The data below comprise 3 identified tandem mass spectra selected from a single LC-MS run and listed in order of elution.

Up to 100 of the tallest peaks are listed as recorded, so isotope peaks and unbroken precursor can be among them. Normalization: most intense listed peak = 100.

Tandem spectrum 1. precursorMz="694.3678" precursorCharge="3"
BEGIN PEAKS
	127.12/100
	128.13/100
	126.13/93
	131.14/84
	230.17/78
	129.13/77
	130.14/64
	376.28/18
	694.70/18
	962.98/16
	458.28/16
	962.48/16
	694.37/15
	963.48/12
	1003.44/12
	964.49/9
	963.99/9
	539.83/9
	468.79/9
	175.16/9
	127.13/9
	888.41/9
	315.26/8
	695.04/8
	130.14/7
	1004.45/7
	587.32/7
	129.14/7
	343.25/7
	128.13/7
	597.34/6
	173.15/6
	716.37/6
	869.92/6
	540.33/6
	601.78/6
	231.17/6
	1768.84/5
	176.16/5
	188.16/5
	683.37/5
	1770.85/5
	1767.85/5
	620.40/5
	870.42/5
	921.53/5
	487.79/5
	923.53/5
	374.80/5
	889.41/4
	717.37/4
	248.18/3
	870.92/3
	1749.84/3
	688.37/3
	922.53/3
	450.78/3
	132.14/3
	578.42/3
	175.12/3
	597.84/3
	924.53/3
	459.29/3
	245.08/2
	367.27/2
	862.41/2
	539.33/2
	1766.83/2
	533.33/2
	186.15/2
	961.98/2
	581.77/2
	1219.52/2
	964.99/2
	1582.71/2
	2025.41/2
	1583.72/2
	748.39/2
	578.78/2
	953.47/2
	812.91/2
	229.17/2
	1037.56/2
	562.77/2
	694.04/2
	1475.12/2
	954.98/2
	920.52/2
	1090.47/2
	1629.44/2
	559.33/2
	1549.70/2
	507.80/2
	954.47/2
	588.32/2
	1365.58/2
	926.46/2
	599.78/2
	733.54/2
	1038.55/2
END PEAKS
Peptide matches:
* [TMT6plex]-IDEEGDDSEEK[TMT6plex]K[TMT6plex], probability 0.99
Mods: a TMT 6/10/11-plex tag on the N-terminus, a TMT 6/10/11-plex tag on K11 and a TMT 6/10/11-plex tag on K12 | Elemental formula: C79[13C]12H148N17[15N]3O34 | Bonds covered: 10 of 11 | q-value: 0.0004 | Neutral mass: 2080.082 Da
Explained peaks: 126.13: tag reporter, 127.12: tag reporter, 127.13: tag reporter, 128.13: tag reporter, 128.13: tag reporter, 129.13: tag reporter, 129.14: tag reporter, 130.14: tag reporter, 130.14: tag reporter, 131.14: tag reporter, 132.14: tag reporter iso1, 230.17: intact tag, 231.17: intact tag iso1, 315.26: a1, 343.25: b1, 367.27: y2^2, 376.28: y1, 458.28: b2, 459.29: b2 iso1, 539.83: y5^2, 540.33: y5^2 iso1, 559.33: a3, 587.32: b3, 588.32: b3 iso1, 597.34: y6^2, 597.84: y6^2 iso1, 683.37: y8^2, 688.37: prec-H2O^3, 694.37: prec^3, 694.70: prec^3 iso1, 695.04: prec^3 iso2, 716.37: b4, 717.37: b4 iso1, 733.54: y2, 869.92: y11^2, 870.42: y11^2 iso1, 870.92: y11^2 iso2, 888.41: b6, 889.41: b6 iso1, 1003.44: b7, 1004.45: b7 iso1, 1090.47: b8, 1219.52: b9

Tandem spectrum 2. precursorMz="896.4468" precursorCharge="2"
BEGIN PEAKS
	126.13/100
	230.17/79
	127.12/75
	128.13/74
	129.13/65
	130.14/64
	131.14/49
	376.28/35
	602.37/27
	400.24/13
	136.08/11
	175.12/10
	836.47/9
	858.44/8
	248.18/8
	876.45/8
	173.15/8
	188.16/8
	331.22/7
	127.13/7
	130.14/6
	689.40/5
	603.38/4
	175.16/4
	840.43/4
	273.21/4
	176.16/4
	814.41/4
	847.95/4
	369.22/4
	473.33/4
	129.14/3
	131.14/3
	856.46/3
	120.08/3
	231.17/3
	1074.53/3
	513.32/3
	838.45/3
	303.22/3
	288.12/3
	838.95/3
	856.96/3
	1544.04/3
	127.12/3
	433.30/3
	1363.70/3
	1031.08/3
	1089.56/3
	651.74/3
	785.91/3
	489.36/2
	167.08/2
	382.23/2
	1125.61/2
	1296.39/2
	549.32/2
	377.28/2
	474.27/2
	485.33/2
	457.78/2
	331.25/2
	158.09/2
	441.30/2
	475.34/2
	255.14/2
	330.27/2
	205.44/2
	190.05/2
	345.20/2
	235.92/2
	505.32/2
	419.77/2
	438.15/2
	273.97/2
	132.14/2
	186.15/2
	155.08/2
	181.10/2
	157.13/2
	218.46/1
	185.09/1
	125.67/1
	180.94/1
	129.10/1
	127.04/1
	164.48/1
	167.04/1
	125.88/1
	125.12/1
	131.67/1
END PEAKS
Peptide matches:
* [TMT6plex]-TS[Phospho]LTEDFSPEK[TMT6plex], probability 0.90
* [TMT6plex]-TSLT[Phospho]EDFSPEK[TMT6plex], probability 0.10
Mods: a TMT 6/10/11-plex tag on the N-terminus, phosphorylation on S2 and a TMT 6/10/11-plex tag on K11 | Elemental formula: C70[13C]8H125N14[15N]2O29P | Bonds covered: 6 of 10 | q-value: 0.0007 | Neutral mass: 1790.879 Da
Explained peaks under the best match: 120.08: imm. F, 126.13: tag reporter, 127.12: tag reporter, 127.12: tag reporter, 127.13: tag reporter, 128.13: tag reporter, 129.13: tag reporter, 129.14: tag reporter, 130.14: tag reporter, 130.14: tag reporter, 131.14: tag reporter, 131.14: tag reporter, 132.14: tag reporter iso1, 230.17: intact tag, 231.17: intact tag iso1, 303.22: a1, 331.22: b1, 376.28: y1, 377.28: y1 iso1, 400.24: b2-H3PO4, 505.32: y2, 513.32: b3-H3PO4, 602.37: y3, 603.38: y3 iso1, 689.40: y4, 836.47: y5, 858.44: b6-H3PO4, 1363.70: y10-H3PO4

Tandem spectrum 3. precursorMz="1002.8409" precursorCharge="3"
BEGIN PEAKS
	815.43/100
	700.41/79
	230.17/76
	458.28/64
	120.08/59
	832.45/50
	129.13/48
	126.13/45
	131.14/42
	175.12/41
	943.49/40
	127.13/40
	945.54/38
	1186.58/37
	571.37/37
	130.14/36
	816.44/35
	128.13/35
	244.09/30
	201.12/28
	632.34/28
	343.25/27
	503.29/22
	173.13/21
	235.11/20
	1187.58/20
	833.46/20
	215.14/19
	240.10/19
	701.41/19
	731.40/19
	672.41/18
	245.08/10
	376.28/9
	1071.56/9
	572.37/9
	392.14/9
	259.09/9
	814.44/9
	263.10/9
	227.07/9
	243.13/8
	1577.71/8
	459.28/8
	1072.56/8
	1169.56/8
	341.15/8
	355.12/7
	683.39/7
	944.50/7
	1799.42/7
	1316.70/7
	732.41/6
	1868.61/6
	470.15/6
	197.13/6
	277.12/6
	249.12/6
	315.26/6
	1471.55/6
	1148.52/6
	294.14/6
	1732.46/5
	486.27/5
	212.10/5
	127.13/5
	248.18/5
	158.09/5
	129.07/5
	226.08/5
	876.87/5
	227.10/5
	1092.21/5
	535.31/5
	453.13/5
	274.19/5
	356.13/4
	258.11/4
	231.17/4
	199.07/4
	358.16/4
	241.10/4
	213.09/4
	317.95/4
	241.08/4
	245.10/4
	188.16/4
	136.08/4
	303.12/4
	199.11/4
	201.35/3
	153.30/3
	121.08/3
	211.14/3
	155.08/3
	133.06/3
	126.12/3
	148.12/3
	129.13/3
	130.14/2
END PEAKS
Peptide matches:
* [TMT6plex]-IDLEDQQDFEDLEELLTVEQTVR, probability 0.99
Mods: a TMT 6/10/11-plex tag on the N-terminus | Elemental formula: C127[13C]4H209N30[15N]O49 | Bonds covered: 17 of 22 | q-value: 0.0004 | Neutral mass: 3005.501 Da
Explained peaks: 120.08: imm. F, 121.08: imm. F iso1, 126.12: tag reporter, 126.13: tag reporter, 127.13: tag reporter, 127.13: tag reporter, 128.13: tag reporter, 129.13: tag reporter, 129.13: tag reporter, 130.14: tag reporter, 130.14: tag reporter, 131.14: tag reporter, 158.09: y1-NH3, 173.13: internal-TV-CO, 175.12: y1, 197.13: internal-LT-H2O, 201.12: internal-TV, 215.14: internal-LT, 227.07: internal-ED-H2O, 230.17: intact tag, 231.17: intact tag iso1, 235.11: internal-DF-CO, 240.10: internal-EQ-H2O, 241.08: internal-EE-H2O, 241.10: internal-EQ-H2O iso1, 243.13: internal-LE, 244.09: internal-DQ, 245.08: internal-ED, 245.10: internal-DQ iso1, 249.12: internal-FE-CO, 258.11: internal-EQ, 259.09: internal-EE, 263.10: internal-DF, 274.19: y2, 277.12: internal-FE, 315.26: a1, 343.25: b1, 358.16: internal-DLE, 392.14: internal-DFE, 458.28: b2, 459.28: b2 iso1, 486.27: y4-NH3, 503.29: y4, 571.37: b3, 572.37: b3 iso1, 632.34: y5, 672.41: a4, 700.41: b4, 701.41: b4 iso1, 731.40: y6, 732.41: y6 iso1, 814.44: y7-H2O, 815.43: b5, 816.44: b5 iso1, 832.45: y7, 833.46: y7 iso1, 943.49: b6, 945.54: y8, 1071.56: b7, 1072.56: b7 iso1, 1169.56: b8-NH3, 1186.58: b8, 1187.58: b8 iso1, 1316.70: y11, 1577.71: b11

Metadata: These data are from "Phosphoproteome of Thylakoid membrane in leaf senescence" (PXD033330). Biological source: Arabidopsis thaliana. The study asks how the thylakoid kinase STN7 affects leaf senescence in Arabidopsis. Thylakoid membrane proteomes and phosphoproteomes from wild type and stn7 mutant leaves across senescence were compared using 6-plex TMT labelling, with all conditions mixed in each run. Sample conditions: material: leaf thylakoid membrane; extract: phosphopeptides (Fe3+-NTA IMAC enrichment); fraction: 03. Digestion was done with trypsin. Instrument for these spectra: Q Exactive.